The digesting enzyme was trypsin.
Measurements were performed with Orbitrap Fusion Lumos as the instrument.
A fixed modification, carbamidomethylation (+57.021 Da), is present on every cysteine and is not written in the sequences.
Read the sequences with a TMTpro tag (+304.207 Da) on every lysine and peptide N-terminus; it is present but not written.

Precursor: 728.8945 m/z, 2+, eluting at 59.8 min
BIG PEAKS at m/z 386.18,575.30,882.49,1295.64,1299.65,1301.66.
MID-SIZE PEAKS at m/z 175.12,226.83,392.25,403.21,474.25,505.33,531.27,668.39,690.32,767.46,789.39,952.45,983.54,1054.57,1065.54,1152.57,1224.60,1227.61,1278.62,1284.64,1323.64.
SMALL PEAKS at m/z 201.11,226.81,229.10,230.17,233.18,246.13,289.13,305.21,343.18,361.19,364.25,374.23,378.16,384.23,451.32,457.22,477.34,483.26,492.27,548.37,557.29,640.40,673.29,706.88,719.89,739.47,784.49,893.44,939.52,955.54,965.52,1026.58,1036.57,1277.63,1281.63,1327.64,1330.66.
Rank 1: SLYVDTAPMR (confidence 99%)
Modified residues: only the fixed ones
Calculated mass: 1455.7716 Da
Precursor error: +1.9 ppm
Share of listed intensity explained: 54%
Bonds covered: 8 of 9
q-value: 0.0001
Precursor neutral mass: 1455.774 Da
Order not shown by the fragments: P8-M9
Annotated peaks:
y1+ 175.12
y3+ 403.21
y4+ 474.25
y5+ 575.30
y6+ 690.32
y7+ 789.39
y8+ 952.45
y9+ 1065.54
b1+ 392.25
b2+ 505.33
b3+ 668.39
b4+ 767.46
b5+ 882.49
b6+ 983.54
b7+ 1054.57
y2-NH3+ 289.13
y3-NH3+ 386.18
y4-NH3+ 457.22
y5-H2O+ 557.29
y6-NH3+ 673.29
b6-H2O+ 965.52
b7-H2O+ 1036.57
a1+ 364.25
a2+ 477.34
a3+ 640.40
a4+ 739.47
a6+ 955.54
a7+ 1026.58
precursor-H2O++ 719.89
internal-PM-CO 201.11
internal-PM 229.10
internal-YVD 378.16
tag ion 305.21